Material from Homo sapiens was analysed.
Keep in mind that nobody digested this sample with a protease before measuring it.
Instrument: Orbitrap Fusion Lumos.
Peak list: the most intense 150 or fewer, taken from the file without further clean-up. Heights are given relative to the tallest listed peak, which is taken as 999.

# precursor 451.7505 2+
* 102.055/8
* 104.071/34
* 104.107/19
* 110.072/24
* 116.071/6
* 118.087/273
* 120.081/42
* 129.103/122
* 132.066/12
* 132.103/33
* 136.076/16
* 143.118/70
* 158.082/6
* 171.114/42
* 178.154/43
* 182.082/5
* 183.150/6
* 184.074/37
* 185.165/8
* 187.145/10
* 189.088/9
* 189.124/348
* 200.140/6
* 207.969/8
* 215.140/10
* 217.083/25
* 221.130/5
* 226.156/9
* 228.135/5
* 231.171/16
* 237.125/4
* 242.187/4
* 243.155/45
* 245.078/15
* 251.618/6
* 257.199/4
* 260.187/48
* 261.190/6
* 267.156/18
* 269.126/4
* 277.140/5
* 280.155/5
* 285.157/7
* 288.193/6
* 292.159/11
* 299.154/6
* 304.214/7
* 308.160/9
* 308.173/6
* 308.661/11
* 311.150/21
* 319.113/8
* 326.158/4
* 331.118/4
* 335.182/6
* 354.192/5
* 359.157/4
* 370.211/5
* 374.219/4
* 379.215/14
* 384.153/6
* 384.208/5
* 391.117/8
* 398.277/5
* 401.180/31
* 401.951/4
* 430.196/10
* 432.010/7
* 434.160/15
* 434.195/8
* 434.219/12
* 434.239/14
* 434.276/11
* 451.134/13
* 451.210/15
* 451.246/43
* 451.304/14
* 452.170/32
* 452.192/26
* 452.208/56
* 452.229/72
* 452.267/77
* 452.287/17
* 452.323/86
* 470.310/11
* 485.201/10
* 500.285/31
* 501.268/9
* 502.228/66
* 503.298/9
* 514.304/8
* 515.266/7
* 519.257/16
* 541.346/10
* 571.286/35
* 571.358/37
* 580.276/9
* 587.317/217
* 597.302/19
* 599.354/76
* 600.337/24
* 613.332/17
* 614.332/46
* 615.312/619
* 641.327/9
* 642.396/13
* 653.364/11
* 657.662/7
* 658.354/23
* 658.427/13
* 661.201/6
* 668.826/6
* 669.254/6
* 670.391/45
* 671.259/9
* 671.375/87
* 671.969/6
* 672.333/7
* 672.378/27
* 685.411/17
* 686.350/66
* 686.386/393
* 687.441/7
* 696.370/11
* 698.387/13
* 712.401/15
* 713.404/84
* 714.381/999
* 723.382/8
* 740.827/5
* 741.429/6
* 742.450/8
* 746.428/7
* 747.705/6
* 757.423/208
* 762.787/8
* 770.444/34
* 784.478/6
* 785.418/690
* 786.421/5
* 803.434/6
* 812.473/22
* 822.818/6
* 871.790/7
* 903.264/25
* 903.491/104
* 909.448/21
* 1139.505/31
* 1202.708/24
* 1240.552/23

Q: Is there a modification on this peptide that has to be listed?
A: The answer is no.

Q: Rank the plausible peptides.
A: DERTLVAV
ID confidence: very high, 99%

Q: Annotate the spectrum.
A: imm E at 102.055, y1 at 118.087, y2-H2O at 171.114, int. TL-CO at 187.145, y2 at 189.124, int. TL at 215.140, a2 at 217.083, b2 at 245.078, b4++ at 251.618, y3 at 288.193, b5-H2O++ at 299.154, b5++ at 308.160, b3-NH3 at 384.153, b7-H2O++ at 384.208, b3 at 401.180, int. RTLV at 470.310, b4-NH3 at 485.201, int. ERTL at 500.285, b4 at 502.228, a5 at 587.317, b5-H2O at 597.302, b5 at 615.312, y6 at 658.427, a6 at 686.386, b6-H2O at 696.370, b6 at 714.381, a7 at 757.423, y7-NH3 at 770.444, b7 at 785.418, b7 13C at 786.421

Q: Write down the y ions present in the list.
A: y1, y2, y3 and y6.